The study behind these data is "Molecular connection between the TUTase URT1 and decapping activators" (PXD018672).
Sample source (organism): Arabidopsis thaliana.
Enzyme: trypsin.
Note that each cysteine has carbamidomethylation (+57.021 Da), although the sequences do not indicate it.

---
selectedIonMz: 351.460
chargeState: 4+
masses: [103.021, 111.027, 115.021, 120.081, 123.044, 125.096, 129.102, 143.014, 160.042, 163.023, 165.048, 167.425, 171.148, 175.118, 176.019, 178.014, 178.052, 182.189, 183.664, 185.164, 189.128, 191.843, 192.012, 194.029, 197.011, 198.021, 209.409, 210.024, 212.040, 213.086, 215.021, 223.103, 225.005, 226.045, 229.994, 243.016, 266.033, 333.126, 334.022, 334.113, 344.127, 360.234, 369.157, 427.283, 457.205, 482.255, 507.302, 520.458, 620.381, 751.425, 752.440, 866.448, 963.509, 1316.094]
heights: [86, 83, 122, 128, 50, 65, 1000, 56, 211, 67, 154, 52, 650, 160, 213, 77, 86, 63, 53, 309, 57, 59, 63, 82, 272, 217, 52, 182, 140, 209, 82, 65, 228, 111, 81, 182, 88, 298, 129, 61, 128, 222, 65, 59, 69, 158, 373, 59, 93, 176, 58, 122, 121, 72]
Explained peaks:
mz,ion
507.302,y4
185.164,a2
360.234,y3
751.425,y6
175.118,y1
482.255,y8^2
344.127,int(PDM)
120.081,immonium F
866.448,y7
963.509,y8
620.381,y5
Candidate: LVVKPDMLFGKR
Posterior probability: 90%
Modifications: none
Chemical formula: C65H111N17O15S
Monoisotopic mass: 1401.8166 Da
Matched intensity: 25%
Cleavages seen: 7 of 11
Measured neutral mass: 1401.811 Da